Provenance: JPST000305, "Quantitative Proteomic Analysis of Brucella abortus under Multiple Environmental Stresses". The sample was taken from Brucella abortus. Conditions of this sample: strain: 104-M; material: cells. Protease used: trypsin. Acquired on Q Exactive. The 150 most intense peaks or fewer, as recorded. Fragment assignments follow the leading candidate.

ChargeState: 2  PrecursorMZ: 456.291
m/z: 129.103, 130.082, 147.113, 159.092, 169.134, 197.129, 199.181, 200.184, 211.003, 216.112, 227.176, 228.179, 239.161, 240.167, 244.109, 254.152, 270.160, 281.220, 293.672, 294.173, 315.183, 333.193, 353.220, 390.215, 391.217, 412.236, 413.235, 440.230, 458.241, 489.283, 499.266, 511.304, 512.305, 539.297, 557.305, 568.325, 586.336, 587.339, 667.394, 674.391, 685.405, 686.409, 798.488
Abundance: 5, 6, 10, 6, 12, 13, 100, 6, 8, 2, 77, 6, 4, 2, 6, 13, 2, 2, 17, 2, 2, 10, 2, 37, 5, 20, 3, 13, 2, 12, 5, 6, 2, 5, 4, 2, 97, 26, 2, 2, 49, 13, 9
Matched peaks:
y1: 147.113
y2: 333.193
y3: 390.215
y4: 489.283
y5: 586.336
y5^2+: 293.672
y6: 685.405
y7: 798.488
b2: 227.176
y1-18: 129.103
y2-18: 315.183
a2: 199.181
int VP-28: 169.134
int VP: 197.129
int GW-28: 216.112
int GW: 244.109
int PVG: 254.152
int VPVG: 353.220
int PVGW: 440.230
imm. W: 159.092
a2 M+1: 200.184
b2 M+1: 228.179
y5^2+ M+1: 294.173
y3 M+1: 391.217
y5 M+1: 587.339
y6 M+1: 686.409
Best candidate: LLVPVGWK
Estimated confidence: very strong
Could also be: none
Modifications: none
Formula: C46H74N10O9
Bonds covered: 7 of 7
Protein's organism: Brucella abortus
Neutral mass: 910.567 Da